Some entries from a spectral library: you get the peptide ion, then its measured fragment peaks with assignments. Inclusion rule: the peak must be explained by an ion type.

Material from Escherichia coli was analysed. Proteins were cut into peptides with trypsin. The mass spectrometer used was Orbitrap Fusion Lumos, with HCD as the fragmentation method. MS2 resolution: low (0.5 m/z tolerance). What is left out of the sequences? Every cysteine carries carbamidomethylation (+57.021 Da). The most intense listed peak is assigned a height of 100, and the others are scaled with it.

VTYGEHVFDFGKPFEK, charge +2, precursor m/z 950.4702
(120.09 13.5) = Imm-F
(129.12 57.7) = y(1)-H2O
(136.09 47.7) = Imm-Y
(147.21 18.7) = y(1)
(201.18 15.3) = b(2)
(258.19 38.0) = y(2)-H2O
(276.14 33.5) = y(2)
(423.22 29.5) = y(3)
(520.26 100.0) = y(4)
(521.28 25.3) = y(4)+i
(659.30 30.9) = a(6)
(669.29 13.3) = b(6)-H2O
(687.31 58.7) = b(6)
(705.41 12.2) = y(6)
(758.29 16.1) = a(7)
(786.39 19.8) = b(7)
(850.55 13.3) = y(14)²⁺
(852.40 20.0) = y(7)
(933.41 12.6) = b(8)
(1048.41 18.7) = b(9)
(1114.55 21.0) = y(9)
(1115.55 16.3) = y(9)+i
Confidence: 99%